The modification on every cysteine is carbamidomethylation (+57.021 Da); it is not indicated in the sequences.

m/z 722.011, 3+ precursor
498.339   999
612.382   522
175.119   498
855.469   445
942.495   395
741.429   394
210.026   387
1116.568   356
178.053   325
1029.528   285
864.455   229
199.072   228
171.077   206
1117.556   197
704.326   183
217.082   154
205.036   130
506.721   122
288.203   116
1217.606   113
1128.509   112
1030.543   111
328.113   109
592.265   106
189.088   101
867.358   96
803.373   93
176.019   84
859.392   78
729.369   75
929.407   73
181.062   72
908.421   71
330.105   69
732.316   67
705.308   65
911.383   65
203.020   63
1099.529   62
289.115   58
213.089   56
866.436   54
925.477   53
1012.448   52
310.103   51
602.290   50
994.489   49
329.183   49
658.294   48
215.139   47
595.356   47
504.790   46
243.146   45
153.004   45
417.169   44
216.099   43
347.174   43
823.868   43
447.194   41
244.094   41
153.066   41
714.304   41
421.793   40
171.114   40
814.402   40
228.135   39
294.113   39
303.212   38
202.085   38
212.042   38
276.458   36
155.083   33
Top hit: ESESGNKNTTSSSNENPILR, probability 0.99
Modified residues: none | Monoisotopic mass: 2163.0040 Da | Source protein: Exocyst complex component SEC5 (SEC5, P89102) | Location: 337-356
Peak identities: y1 (175.12), a2 (189.09), b2-H2O (199.07), internal-NT (216.10), b2 (217.08), internal-NK (243.15), internal-NE (244.09), y2 (288.20), internal-SSN (289.12), b3-H2O (328.11), y4 (498.34), y5-NH3 (595.36), y5 (612.38), a7 (704.33), b7-H2O (714.30), b7 (732.32), y6 (741.43), y7 (855.47), y16++ (866.44), y8-NH3 (925.48), b9-H2O (929.41), y8 (942.50), y9 (1029.53), y10-NH3 (1099.53), y10 (1116.57), y11 (1217.61)

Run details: Species in the dataset: Chlamydomonas reinhardtii and Saccharomyces cerevisiae. The sample: material: cell lysate; medium: full medium with 2% glucose; extract: GFP-Trap co-immunoprecipitation, on-bead tryptic digest. Digest: trypsin. Mass spectrometer used: Q Exactive HF. Charge deconvolution was applied to those fragments whose charge was readable.